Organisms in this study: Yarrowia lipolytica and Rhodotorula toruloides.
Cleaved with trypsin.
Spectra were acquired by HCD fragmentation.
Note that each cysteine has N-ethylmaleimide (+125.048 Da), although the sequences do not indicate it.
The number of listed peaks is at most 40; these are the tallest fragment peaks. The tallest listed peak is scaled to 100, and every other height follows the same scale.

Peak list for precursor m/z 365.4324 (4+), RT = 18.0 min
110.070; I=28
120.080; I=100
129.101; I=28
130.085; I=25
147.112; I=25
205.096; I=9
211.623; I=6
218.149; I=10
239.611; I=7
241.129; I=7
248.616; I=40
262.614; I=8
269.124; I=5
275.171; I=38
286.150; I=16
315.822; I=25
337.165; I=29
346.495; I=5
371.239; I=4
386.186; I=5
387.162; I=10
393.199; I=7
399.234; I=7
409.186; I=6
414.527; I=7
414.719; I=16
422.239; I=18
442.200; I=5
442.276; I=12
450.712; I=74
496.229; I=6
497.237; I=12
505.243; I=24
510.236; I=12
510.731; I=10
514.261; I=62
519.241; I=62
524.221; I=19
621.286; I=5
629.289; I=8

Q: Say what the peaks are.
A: y1 +K (147.112), y2 +A (218.149), y3 +G (275.171), y4 +F (422.239), y4^2+ (211.623), y8^3+ (315.822), b2 +RE (286.150), b3 +L (399.234), b4 +D (514.261), b5 +D (629.289), b6^2+ +R (393.199), b7^2+ +D (450.712), b8^2+ +H (519.241), b8^3+ (346.495), b10^2+ +FG (621.286), b10^3+ (414.527), y1-H2O (129.101), y1-NH3 (130.085), b2-NH3 (269.124), b4-NH3 (497.237), b7-NH3^2+ (442.200), b8-H2O^2+ (510.236), b8-NH3^2+ (510.731), a3 (371.239), internal FG (205.096), internal DDR (387.162), internal DRDH (524.221), immonium H (110.070), immonium F (120.080)

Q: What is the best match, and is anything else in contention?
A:
  RELDDRDHFGAK | 99%

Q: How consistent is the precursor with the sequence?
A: Calculated m/z: 365.4326; error: -0.4 ppm.

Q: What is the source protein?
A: DNA-directed RNA polymerase subunit beta (RHTO0S_08e08746g, A0A061BAM6, Rhodotorula toruloides), residues 418 to 429; number of other genes with the same peptide: 2.

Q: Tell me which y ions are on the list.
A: y1, y2, y3, y4 and y8.